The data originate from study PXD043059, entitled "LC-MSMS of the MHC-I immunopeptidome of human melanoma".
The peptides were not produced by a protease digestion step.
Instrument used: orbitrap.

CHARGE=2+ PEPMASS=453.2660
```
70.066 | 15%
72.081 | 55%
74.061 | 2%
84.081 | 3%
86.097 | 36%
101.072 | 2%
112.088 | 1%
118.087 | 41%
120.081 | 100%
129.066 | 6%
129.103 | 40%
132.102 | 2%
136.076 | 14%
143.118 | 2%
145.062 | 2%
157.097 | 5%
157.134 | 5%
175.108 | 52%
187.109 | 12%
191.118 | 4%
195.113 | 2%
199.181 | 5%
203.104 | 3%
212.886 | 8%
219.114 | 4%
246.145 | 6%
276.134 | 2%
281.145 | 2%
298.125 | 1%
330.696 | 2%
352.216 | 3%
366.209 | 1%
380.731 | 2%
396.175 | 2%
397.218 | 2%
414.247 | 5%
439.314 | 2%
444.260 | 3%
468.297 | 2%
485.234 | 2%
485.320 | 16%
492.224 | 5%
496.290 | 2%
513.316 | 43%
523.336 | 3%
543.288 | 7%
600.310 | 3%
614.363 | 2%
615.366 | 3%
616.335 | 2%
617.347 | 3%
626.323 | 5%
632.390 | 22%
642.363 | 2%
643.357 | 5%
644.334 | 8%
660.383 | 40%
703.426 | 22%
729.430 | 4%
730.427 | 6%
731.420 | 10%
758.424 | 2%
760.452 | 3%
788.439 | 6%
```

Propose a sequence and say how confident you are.
RLSGVFAGV
Posterior probability: 99%

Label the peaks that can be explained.
- imm. V, 72.081
- imm. L/I, 86.097
- int AG-CO, 101.072
- imm. R-NH3, 112.088
- y1, 118.087
- imm. F, 120.081
- int AG, 129.066
- int SG, 145.062
- y2-H2O, 157.097
- y2, 175.108
- int FA-CO, 191.118
- int FA, 219.114
- y3, 246.145
- int FAG, 276.134
- b6 2+, 330.696
- b7 2+, 366.209
- b4-NH3, 397.218
- b4, 414.247
- p-H2O 2+, 444.260
- a5, 485.320
- b5-NH3, 496.290
- b5, 513.316
- a6, 632.390
- b6-NH3, 643.357
- b6, 660.383
- a7, 703.426
- b7, 731.420
- a8, 760.452
- b8, 788.439

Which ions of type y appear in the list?
y1, y2 and y3.

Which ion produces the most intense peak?
m/z 120.081 is imm. F: the immonium ion of phenylalanine.